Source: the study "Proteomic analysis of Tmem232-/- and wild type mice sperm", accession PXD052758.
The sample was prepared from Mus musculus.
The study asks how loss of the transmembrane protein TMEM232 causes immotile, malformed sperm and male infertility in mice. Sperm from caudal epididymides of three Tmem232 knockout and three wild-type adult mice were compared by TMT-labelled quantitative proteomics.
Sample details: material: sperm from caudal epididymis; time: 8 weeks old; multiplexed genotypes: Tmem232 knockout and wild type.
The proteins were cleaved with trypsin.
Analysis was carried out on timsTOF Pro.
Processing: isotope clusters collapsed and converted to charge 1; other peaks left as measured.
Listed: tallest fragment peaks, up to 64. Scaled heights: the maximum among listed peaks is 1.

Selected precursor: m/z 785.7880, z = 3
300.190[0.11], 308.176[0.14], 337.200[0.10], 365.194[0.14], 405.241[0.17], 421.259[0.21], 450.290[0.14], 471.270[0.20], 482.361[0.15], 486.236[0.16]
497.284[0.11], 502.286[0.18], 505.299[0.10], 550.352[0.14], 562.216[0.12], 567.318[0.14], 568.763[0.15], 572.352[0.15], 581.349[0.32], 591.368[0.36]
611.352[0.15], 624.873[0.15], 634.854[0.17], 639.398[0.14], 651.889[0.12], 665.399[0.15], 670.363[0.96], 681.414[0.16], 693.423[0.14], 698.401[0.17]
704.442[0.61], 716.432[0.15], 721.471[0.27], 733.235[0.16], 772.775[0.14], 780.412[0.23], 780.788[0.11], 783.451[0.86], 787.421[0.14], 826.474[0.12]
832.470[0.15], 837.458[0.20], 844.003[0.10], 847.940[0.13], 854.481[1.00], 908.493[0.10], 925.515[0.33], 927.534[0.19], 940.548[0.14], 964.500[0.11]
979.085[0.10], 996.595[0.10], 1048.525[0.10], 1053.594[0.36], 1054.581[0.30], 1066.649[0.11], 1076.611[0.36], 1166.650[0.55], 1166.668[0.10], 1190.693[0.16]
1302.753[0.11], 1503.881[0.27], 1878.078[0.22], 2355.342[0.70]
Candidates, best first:
1. GIGHLLLKDELLQAALSLSHAR - 99%
Chemical formula: C105H179N31O30
Bonds covered: 11 of 21
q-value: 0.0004
Protein match: D-glutamate cyclase, mitochondrial (Dglucy, Q8BH86)
Taxon: Mus musculus
What each peak is:
337.200: a4
365.194: b4
421.259: int IGHL
591.368: b6
651.889: b12(2+)
670.363: y6
704.442: b7
783.451: y7
826.474: y15(2+)
837.458: y8-NH3
854.481: y8
908.493: y9-NH3
925.515: y9
1053.594: y10
1076.611: b10
1166.668: y11
1302.753: b12
1878.078: y17
2355.342: parent